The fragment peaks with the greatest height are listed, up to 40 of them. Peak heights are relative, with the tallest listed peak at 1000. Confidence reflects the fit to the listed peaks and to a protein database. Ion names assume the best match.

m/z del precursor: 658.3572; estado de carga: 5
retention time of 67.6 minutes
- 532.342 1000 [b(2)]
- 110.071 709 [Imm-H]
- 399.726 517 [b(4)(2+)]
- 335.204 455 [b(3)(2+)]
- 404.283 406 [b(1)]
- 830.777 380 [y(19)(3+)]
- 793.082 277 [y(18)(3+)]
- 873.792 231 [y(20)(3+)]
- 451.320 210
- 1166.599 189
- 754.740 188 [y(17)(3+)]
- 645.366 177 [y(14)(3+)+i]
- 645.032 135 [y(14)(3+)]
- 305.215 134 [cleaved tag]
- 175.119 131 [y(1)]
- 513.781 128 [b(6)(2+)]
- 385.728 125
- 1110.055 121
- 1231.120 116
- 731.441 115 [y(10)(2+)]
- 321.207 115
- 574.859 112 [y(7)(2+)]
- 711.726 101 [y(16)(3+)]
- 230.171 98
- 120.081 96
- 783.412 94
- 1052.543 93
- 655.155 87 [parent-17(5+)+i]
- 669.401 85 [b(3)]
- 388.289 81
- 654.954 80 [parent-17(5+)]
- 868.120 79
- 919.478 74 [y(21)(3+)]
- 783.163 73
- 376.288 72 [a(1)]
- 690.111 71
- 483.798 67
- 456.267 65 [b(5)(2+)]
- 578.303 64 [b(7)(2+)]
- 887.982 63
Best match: [TMTpro]-VQHELDEAEERADIAESQVNK[TMTpro]LR
How sure: high
Elemental formula: C127[13C]14H233N37[15N]4O48; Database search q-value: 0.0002; Neutral mass: 3286.750 Da; Order not shown by the fragments: A8-E9, E10-D13, I14-E16, S17-L22

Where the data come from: Sample organism: Mus musculus. Sample conditions: material: heart. Proteins were subjected to digestion with trypsin. Instrument: Orbitrap Fusion Lumos, HCD.